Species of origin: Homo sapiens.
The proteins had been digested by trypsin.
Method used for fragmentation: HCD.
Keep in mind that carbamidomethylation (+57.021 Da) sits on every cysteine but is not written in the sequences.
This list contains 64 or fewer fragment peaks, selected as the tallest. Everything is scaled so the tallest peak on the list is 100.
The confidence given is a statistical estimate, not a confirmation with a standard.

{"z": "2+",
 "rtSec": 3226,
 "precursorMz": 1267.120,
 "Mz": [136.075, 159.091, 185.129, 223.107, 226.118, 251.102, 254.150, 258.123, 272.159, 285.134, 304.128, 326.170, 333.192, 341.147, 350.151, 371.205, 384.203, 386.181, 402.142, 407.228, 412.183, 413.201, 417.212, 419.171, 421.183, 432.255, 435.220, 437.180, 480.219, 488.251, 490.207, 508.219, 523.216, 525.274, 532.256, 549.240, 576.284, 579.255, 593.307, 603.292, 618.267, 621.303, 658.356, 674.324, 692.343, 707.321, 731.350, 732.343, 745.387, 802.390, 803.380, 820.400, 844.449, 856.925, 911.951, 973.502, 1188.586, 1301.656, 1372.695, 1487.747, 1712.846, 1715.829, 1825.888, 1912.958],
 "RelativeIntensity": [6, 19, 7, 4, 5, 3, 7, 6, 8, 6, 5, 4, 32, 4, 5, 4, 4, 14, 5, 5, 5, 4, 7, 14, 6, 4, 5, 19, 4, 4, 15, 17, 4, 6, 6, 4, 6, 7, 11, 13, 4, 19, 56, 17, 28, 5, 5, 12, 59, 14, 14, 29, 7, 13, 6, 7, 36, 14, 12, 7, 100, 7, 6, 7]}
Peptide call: LASYWAQPQDALSQEVSPEVWK via the M+1 peak (prob. 90%)
Modifications: none
Formula: C116H170N28O36
Source protein: Acylglycerol kinase, mitochondrial (AGK, Q53H12)
Residues: 283-304
Species: Homo sapiens
Neutral mass: 2532.225 Da (M+1 peak)
Marked peaks: {"1712.846": "y15", "745.387": "y6", "658.356": "y5", "1188.586": "y10", "333.192": "y2", "820.400": "b7", "692.343": "b6", "621.303": "b5", "437.180": "internal SYW", "159.091": "W immonium", "508.219": "internal ASYW", "674.324": "b6-H2O", "419.171": "internal SYW-H2O", "802.390": "b7-H2O", "386.181": "internal WAQ", "1301.656": "y11", "803.380": "b7-NH3", "856.925": "y15++", "603.292": "b5-H2O", "1372.695": "y12", "593.307": "a5", "272.159": "b3", "185.129": "b2", "844.449": "y7", "417.212": "b4-H2O", "254.150": "b3-H2O", "1487.747": "y13", "973.502": "y8", "136.075": "Y immonium", "421.183": "internal YWA", "911.951": "y16-H2O++", "258.123": "internal WA", "407.228": "a4", "350.151": "internal YW", "435.220": "b4", "412.183": "internal PQDA", "226.118": "internal QP", "341.147": "internal PQD", "413.201": "internal EVSP", "326.170": "internal PEV", "223.107": "internal SY-CO", "432.255": "y3", "251.102": "internal SY"}